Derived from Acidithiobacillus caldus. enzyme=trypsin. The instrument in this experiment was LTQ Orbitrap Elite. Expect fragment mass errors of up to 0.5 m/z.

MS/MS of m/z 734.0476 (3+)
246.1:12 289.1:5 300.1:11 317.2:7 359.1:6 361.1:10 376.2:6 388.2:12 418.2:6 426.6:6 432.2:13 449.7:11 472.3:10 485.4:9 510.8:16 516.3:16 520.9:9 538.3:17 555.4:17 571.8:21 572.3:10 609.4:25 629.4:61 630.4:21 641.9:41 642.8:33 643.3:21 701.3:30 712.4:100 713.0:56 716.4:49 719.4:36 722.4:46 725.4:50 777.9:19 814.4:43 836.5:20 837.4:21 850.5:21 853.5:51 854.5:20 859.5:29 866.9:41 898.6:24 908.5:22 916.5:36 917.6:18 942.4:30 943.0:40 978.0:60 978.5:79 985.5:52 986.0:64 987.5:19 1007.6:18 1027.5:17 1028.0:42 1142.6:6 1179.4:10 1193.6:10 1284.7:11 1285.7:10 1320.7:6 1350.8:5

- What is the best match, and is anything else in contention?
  {"VLDNLQAVC[Carbamidomethyl]EAAGTELQAAVK": 0.99}

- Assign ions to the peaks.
  246.1 (y2) | 300.1 (a3 or y3-NH3) | 317.2 (y3) | 388.2 (y4) | 485.4 (y10-H2O^2) | 516.3 (y5) | 520.9 (y11-H2O^2) | 538.3 (b5-NH3) | 555.4 (b5) | 571.8 (b10^2) | 629.4 (y6) | 630.4 (y6 isotope) | 713.0 (b14-H2O^2) | 836.5 (b8-NH3) | 853.5 (b8) | 854.5 (b8 isotope) | 859.5 (y8) | 916.5 (y9) | 917.6 (y9 isotope) | 942.4 (b18^2) | 978.0 (b19^2) | 987.5 (y10) | 1027.5 (b20^2) | 1142.6 (b10) | 1284.7 (b12) | 1285.7 (b12 isotope)

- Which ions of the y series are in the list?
  y2, y3, y4, y5, y6, y8, y9 and y10.

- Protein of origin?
  Reactive intermediate/imine deaminase (BAE27_05825, A0A1E7YNQ2), residues 55 to 75.

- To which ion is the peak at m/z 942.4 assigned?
  m/z 942.4 is b18^2: the first 18 residues (VLDNLQAVCEAAGTELQA), charge 2+.

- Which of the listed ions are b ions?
  b5, b8, b10, b12, b18, b19 and b20.